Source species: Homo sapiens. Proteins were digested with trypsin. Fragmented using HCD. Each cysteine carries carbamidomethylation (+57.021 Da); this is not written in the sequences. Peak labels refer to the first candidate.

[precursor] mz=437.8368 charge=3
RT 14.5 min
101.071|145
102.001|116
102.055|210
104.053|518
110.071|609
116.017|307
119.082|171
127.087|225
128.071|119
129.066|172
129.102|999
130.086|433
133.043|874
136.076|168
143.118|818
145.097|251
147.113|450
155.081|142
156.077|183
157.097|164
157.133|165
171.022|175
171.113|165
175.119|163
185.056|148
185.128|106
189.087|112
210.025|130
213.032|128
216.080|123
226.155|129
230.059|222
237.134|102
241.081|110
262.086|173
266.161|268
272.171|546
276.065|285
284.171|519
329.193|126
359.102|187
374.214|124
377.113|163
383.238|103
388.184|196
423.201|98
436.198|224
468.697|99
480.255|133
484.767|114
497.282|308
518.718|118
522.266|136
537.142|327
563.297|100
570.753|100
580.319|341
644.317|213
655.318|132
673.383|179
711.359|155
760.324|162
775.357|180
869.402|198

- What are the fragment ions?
  y1 +K	147.11
y2 +H	284.17
y3 +V	383.24
y4 +N	497.28
y5 +M(ox)	644.32
y6 +M	775.36
y6++	388.18
y8++ +TC	518.72
b2 +CD	276.07
b3 +T	377.11
b4 +C	537.14
y1-H2O	129.10
y1-NH3	130.09
y2-H2O	266.16
y4-NH3	480.26
y5-CH4SO	580.32
y6-CH4SO	711.36
b3-H2O	359.10
a1	133.04
immonium M	104.05
immonium H	110.07

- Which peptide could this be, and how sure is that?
  CDTCMM(ox)NVHK
Estimated confidence: very strong
Alternative assignments: n/a